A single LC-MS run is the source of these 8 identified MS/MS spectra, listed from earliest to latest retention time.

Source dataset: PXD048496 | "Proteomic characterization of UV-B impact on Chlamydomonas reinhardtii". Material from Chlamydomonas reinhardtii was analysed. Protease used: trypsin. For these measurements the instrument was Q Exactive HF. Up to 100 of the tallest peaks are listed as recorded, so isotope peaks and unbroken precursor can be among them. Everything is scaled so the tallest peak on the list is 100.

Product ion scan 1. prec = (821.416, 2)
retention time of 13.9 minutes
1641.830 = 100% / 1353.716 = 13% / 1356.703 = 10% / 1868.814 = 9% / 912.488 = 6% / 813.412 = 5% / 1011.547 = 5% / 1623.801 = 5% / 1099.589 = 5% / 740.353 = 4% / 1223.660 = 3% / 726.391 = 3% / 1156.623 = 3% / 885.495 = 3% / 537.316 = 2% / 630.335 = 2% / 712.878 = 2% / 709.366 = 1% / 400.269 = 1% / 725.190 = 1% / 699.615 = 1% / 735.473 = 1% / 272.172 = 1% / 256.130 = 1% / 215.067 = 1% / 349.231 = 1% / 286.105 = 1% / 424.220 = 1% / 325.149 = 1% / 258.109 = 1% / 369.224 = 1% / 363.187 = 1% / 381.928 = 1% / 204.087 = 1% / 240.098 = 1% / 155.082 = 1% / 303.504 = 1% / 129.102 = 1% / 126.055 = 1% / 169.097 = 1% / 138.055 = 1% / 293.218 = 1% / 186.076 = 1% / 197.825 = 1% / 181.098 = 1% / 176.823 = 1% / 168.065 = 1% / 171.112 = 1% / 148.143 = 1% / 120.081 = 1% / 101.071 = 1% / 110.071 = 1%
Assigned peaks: y7 630.335, y10 +AAL 885.495, y12 +RD 1156.623, y14 +AE 1356.703, b2 +VA 171.112, y8-17 726.391, precursor 1641.830
Candidate peptides: {"VADAERDAALGNGGLGR": "90%"}
Monoisotopic mass: 1640.8230 Da; Organism: Chlamydomonas reinhardtii; Order not fixed by the main ion series: V1-A2, A4-E5, R6-D7, A8-L10, G11-R17

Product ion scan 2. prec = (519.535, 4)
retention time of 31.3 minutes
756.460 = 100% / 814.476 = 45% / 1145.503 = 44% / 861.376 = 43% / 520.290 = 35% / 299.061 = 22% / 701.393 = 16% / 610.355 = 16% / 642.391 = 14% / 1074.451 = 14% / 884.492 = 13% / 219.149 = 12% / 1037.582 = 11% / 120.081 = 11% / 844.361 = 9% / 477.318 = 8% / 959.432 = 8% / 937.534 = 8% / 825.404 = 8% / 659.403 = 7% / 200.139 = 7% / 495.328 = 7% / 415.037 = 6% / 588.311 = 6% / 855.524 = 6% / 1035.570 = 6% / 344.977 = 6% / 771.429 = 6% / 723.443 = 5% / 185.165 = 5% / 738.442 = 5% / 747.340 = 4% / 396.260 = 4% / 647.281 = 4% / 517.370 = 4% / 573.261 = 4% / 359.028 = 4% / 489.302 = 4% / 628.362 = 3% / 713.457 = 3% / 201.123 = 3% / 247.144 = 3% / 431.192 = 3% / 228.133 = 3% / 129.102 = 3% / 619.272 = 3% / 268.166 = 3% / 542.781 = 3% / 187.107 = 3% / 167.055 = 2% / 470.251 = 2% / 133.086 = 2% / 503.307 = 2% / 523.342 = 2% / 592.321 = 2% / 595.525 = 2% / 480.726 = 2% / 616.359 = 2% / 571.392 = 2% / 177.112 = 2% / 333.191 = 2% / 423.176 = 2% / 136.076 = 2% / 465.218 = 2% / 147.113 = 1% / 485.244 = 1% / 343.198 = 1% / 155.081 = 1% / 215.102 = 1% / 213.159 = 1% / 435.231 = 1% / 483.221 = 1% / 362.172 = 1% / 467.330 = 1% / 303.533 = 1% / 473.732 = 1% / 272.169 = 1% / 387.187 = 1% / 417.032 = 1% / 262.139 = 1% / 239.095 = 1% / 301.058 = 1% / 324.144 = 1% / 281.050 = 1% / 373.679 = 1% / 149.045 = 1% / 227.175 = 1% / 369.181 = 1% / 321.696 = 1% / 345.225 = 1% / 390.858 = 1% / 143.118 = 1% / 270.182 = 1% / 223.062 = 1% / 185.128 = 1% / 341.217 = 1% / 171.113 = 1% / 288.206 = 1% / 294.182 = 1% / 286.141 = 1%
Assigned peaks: y1 +K 147.113, y2 +D 262.139, y4 +KV 489.302, y6 +GI 659.403, y7 +P 756.460, y8 +V 855.524, b2 +FV 247.144, b3 +D 362.172, y1-18 129.102, y3-18 343.198, y6-17^2 321.696, y7-18 738.442, a2 219.149, internal PGI 268.166, internal PGIK 396.260, internal PGIKV 495.328, internal PGIKVD 610.355, imm(F) 120.081
Candidate peptides: {"FVDVM[+15.9949]KEQNIVPGIKVDK": "90%"}
Monoisotopic mass: 2074.1133 Da; Organism: Chlamydomonas reinhardtii; Order not fixed by the main ion series: F1-V2, V4-I10, G13-I14, K15-V16

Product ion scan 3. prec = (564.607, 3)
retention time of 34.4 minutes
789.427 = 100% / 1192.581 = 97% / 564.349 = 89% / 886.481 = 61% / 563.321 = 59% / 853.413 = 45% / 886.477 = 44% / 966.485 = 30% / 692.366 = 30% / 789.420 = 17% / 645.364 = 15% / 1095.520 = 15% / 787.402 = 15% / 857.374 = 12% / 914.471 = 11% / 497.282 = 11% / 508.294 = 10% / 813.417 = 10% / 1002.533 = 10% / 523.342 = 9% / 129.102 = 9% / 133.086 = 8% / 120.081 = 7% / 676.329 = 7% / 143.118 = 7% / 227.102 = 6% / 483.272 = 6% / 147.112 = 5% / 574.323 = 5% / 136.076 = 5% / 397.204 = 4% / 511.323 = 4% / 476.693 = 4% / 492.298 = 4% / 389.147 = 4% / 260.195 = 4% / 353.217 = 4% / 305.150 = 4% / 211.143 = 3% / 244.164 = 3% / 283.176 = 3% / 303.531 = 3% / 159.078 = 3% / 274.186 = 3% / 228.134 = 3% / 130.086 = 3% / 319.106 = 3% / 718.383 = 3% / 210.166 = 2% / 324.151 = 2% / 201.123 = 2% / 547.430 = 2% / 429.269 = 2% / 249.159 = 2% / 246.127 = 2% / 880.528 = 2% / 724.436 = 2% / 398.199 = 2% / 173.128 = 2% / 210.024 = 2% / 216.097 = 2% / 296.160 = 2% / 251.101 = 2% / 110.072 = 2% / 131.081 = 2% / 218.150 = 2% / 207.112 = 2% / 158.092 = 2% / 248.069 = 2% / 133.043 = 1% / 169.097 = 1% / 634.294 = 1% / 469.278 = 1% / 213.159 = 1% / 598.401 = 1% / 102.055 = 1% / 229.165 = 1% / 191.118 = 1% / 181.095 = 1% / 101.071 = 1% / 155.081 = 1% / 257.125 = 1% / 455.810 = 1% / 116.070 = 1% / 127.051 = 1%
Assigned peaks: y4 492.298, y6 +EA 692.366, y7 +P 789.427, y8 +P 886.477, b2 +AS 159.078, b3 +C[+57.0215] 319.106, y1-17 158.092, a2 131.081, internal C[+57.0215]ID 389.147, imm(E) 102.055, imm(F) 120.081, imm(C(cam)) 133.043
Candidate peptides: {"ASC[+57.0215]IDSTAPPEAVFAR": "90%"}
Monoisotopic mass: 1690.7985 Da; Organism: Chlamydomonas reinhardtii; Order not fixed by the main ion series: A1-S2, I4-A8, E11-A12, V13-R16

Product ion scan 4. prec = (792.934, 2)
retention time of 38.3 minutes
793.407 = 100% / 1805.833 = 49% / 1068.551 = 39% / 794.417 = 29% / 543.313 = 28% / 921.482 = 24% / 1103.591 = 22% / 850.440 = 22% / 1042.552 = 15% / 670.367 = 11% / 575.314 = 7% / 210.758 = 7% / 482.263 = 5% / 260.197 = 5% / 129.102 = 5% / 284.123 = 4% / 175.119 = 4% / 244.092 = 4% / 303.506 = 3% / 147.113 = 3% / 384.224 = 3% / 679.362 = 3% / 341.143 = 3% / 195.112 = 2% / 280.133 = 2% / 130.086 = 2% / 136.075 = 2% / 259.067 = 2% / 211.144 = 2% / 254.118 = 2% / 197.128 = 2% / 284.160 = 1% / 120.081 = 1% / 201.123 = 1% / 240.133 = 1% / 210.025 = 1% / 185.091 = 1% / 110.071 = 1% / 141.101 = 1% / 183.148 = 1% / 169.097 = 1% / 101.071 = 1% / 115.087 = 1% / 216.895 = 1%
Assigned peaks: y1 +K 147.113, y2 +I 260.197, y5 +PAD 543.313, y10 1103.591, b4 482.263, b9 1042.552, y1-18 129.102, y1-17 130.086, a2 197.128, internal PAD 284.123, imm(Q) 101.071, imm(F) 120.081
Candidate peptides: {"[-17.0265]-QLKEFEGKVPADIK": "90%"}
Monoisotopic mass: 1583.8559 Da; Order not fixed by the main ion series: Q1-E4, F5-V9, P10-D12
Apparently also in the isolation window: DSGEQFAFQAEVTR, 2+, precursor 792.87. Ions: y1 175.119, y5 575.314, y7 850.440, y8 921.482, y9 1068.551

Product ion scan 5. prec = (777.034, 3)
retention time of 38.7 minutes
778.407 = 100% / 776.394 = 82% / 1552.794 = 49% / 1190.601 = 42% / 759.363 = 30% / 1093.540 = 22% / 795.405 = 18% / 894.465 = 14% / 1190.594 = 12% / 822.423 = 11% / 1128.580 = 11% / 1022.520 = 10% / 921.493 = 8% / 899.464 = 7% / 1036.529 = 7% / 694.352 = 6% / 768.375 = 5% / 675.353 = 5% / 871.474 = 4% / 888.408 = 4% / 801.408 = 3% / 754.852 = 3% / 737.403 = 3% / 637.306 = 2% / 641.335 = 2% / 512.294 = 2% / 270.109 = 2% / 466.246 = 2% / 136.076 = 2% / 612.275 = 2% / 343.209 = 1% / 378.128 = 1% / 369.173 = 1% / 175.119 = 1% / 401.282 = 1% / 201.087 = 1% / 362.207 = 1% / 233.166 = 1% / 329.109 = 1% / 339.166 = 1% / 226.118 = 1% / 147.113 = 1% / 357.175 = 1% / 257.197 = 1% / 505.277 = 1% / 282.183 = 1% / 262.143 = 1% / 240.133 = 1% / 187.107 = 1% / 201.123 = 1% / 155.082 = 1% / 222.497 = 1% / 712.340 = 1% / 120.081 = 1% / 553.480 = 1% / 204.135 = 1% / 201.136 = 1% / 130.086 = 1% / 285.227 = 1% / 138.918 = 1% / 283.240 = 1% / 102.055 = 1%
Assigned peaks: y1 +R 175.119, y3 +YQ 466.246, y5 +VE 694.352, y6 +T 795.405, y7 +V 894.465, y9 +GA 1022.520, y12^2 +AST 641.335, y5-17^2 339.166, y15-17^2 768.375, a2 233.166, internal PAST 357.175, imm(E) 102.055, imm(F) 120.081, imm(Y) 136.076
Candidate peptides: {"LFGDASDASSPASTGAVTVEYQR": "90%"}
Monoisotopic mass: 2328.0870 Da; Organism: Chlamydomonas reinhardtii; Order not fixed by the main ion series: L1-P11, A12-T14, G15-A16, V19-E20, Y21-Q22

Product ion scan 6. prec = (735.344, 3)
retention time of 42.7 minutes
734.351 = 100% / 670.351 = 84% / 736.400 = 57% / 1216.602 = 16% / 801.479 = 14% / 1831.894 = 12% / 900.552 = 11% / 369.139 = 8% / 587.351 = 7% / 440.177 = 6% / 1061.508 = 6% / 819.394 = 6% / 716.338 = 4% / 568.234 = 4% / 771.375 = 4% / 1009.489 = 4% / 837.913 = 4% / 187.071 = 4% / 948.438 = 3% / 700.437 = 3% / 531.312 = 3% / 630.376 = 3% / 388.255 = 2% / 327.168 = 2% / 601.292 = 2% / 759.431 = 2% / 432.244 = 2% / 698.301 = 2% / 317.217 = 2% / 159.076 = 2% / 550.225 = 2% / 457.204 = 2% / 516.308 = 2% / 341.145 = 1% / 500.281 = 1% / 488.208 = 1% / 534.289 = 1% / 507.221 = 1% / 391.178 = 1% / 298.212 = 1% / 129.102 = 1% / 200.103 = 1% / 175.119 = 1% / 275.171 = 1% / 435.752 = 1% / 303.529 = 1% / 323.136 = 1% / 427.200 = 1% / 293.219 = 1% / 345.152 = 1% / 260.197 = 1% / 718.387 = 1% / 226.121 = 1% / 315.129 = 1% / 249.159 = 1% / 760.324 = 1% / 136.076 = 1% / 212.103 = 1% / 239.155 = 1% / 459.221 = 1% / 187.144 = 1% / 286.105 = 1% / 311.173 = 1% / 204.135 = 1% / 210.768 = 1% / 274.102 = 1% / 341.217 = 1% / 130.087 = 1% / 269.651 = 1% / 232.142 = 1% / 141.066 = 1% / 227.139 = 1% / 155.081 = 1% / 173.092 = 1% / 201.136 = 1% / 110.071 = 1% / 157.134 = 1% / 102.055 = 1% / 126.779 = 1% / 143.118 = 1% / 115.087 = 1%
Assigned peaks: y2 +LK 260.197, y3 +G 317.217, y4 +D 432.244, y5 +V 531.312, y6 +V 630.376, y7 +E 759.431, y11 1216.602, y17 1831.894, y19^2 +GE 1009.489, b2 +DA 187.071, y1-18 129.102, y1-17 130.087, b11-18^2 550.225, a2 159.076, internal GES 274.102, imm(E) 102.055
Candidate peptides: {"DAGESAAEEKEEAQEVVDGLK": "90%"}
Monoisotopic mass: 2203.0128 Da; Organism: Chlamydomonas reinhardtii; Order not fixed by the main ion series: D1-A2, G3-E4, S5-K10, E11-Q14, L20-K21

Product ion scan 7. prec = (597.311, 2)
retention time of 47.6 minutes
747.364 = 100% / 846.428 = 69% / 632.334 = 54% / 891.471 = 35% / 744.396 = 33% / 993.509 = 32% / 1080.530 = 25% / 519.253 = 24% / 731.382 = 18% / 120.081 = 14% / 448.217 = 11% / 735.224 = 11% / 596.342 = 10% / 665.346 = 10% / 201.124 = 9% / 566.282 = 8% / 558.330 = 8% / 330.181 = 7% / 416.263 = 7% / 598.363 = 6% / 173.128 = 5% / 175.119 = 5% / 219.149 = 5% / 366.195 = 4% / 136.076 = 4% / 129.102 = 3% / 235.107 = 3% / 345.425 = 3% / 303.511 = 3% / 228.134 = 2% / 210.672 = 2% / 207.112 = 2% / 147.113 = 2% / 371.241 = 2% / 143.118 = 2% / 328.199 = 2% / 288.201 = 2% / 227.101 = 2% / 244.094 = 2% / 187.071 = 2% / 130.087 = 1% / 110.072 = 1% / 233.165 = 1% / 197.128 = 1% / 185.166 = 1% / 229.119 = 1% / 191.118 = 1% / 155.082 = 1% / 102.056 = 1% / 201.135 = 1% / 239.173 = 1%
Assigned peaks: y1 +R 175.119, y4 +GSE 448.217, y5 +A 519.253, y6 +L 632.334, y7 +D 747.364, y8 +V 846.428, y9 +F 993.509, y10 +S 1080.530, b2 +LS 201.124, b3-18 330.181, a2 173.128, internal SF-28 207.112, internal DL 229.119, internal SF 235.107, imm(E) 102.056, imm(F) 120.081
Candidate peptides: {"LSFVDLAGSER": "98%"}
Monoisotopic mass: 1192.6088 Da; Order not fixed by the main ion series: G8-E10

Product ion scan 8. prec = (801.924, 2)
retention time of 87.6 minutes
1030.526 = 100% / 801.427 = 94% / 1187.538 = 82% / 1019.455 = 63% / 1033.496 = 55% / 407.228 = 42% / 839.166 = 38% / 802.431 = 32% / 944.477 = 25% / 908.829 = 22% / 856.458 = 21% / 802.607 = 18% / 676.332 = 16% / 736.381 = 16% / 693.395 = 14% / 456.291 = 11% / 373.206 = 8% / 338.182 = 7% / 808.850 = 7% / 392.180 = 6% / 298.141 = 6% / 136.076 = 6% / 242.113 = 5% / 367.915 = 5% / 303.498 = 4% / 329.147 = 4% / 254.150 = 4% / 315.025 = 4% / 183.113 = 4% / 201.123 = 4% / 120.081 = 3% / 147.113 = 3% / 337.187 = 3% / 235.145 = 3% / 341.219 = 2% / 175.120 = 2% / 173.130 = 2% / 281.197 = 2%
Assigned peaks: y1 +K 147.113, y3 +PY 407.228, y6 +ESL 736.381, y8 +FF 1030.526, b2 +IS 201.123, b4 +AT 373.206, b2-18 183.113, b3-18 254.150, a2 173.130, imm(F) 120.081, imm(Y) 136.076
Candidate peptides: {"ISATSIFFESLPYK": "90%"}
Monoisotopic mass: 1601.8341 Da; Organism: Chlamydomonas reinhardtii; Order not fixed by the main ion series: I1-S2, A3-T4, S5-I6, E9-L11, P12-Y13